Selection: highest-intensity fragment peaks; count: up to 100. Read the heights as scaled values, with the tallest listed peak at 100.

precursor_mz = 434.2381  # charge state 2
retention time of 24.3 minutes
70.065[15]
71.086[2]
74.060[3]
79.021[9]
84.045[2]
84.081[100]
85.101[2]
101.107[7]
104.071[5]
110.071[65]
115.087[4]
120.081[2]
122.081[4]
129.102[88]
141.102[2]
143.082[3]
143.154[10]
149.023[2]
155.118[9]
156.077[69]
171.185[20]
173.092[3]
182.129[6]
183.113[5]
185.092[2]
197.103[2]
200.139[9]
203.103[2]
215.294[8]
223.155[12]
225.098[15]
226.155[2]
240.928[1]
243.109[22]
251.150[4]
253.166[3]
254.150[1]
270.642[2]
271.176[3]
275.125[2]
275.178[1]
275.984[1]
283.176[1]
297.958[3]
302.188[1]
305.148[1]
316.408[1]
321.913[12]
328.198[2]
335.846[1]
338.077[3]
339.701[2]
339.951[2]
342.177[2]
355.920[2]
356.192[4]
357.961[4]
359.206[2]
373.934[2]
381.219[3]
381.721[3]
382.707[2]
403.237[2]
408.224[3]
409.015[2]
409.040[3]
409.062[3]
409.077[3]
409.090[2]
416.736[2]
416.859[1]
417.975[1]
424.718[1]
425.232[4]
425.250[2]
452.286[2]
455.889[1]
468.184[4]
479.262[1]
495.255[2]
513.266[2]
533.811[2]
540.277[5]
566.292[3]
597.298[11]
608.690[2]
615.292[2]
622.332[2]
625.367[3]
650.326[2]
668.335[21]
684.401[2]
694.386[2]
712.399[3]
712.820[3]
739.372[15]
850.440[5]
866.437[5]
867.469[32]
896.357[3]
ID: KAAGPSLSH
Chance of being right: 0.99
Molecular formula: C37H62N12O12 | Calculated mass: 866.4610 Da | Error: +0.7 ppm | Matched intensity: 59% | Cleavages seen: 8 of 8 | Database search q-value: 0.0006 | Organism: Homo sapiens | Neutral mass: 866.462 Da | Stretches of unproven order: none
Peak identities: [(156.077, "y1 +H"), (243.109, "y2 +S"), (356.192, "y3 +L"), (540.277, "y5 +PS"), (270.642, "y5^2"), (597.298, "y6 +G"), (668.335, "y7 +A"), (739.372, "y8 +A"), (200.139, "b2 +KA"), (271.176, "b3 +A"), (328.198, "b4 +G"), (425.250, "b5 +P"), (625.367, "b7 +SL"), (712.399, "b8 +S"), (225.098, "y2-H2O"), (650.326, "y7-H2O"), (182.129, "b2-H2O"), (183.113, "b2-NH3"), (253.166, "b3-H2O"), (254.150, "b3-NH3"), (408.224, "b5-NH3"), (495.255, "b6-NH3"), (694.386, "b8-H2O"), (101.107, "a1"), (684.401, "a8"), (425.232, "p-H2O^2"), (867.469, "p"), (115.087, "int. AA-CO"), (143.082, "int. AA"), (185.092, "int. PS"), (70.065, "imm P"), (84.081, "imm K-NH3"), (110.071, "imm H")]

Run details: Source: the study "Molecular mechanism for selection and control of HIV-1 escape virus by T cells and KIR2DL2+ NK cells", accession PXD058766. Species listed for the study: Homo sapiens and Human immunodeficiency virus 1. Sample conditions: strain: CD4.221-C*12:02; material: B lymphoblastoid cells; treatment: HIV-1 NL4-3 PolV472A infection; genotype: virus Pol V472A mutant; time: 3 days post infection; extract: HLA class I peptides (W6/32 immunoprecipitation); fraction: odd fraction pool. A protease was not used on the sample before the peptides were measured. Measured on Q Exactive HF.